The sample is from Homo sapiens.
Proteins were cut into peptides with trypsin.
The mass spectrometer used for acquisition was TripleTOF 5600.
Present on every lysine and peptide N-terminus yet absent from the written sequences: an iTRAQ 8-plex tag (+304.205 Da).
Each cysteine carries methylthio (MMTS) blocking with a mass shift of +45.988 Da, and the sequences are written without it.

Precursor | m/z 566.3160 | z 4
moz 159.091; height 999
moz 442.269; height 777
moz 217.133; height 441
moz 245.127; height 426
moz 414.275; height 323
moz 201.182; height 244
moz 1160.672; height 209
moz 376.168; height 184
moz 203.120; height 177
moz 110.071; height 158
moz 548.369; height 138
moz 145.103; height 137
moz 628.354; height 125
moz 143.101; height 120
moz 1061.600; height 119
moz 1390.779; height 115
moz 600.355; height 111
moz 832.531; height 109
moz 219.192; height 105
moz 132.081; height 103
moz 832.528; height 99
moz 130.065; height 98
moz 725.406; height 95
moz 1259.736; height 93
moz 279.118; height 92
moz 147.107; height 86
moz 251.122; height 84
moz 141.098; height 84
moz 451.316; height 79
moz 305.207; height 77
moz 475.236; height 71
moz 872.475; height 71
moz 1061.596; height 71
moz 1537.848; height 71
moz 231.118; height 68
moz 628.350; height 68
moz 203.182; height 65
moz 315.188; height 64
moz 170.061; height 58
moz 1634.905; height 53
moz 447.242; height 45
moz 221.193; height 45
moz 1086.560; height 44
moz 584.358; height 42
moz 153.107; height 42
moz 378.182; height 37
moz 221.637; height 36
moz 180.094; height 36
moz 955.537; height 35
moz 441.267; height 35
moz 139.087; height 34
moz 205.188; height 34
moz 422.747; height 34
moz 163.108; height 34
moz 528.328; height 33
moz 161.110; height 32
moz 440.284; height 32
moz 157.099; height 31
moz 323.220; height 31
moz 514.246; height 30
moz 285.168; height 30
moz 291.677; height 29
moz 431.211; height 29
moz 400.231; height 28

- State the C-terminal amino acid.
  Lysine, symbol K.

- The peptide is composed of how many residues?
  Peptide length = 14 residues.

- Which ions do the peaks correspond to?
    451.316 y1 +K
  548.369 y2 +P
  832.531 y5 +AGR
  1061.600 y7 +ND
  1160.672 y8 +V
  1259.736 y9 +V
  1390.779 y10 +M
  1537.848 y11 +F
  1634.905 y12 +P
  442.269 b1 +H
  221.637 b1++
  628.350 b2 +W
  725.406 b3 +P
  872.475 b4 +F
  414.275 a1
  600.355 a2
  203.120 internal-MV-CO
  217.133 internal-PF-CO
  231.118 internal-MV
  245.127 internal-PF
  251.122 internal-FM-CO
  279.118 internal-FM
  285.168 internal-AGR
  376.168 internal-PFM
  378.182 internal-FMV
  431.211 internal-WPF
  475.236 internal-PFMV
  110.071 imm(H)
  159.091 imm(W)

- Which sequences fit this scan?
  HWPFMVVNDAGRPK
Probability correct: 99%

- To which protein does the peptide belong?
  Heat shock cognate 71 kDa protein (HSPA8, P11142), residues 89 to 102.

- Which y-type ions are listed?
  y1, y2, y5, y7, y8, y9, y10, y11 and y12.

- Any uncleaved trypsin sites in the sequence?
  No.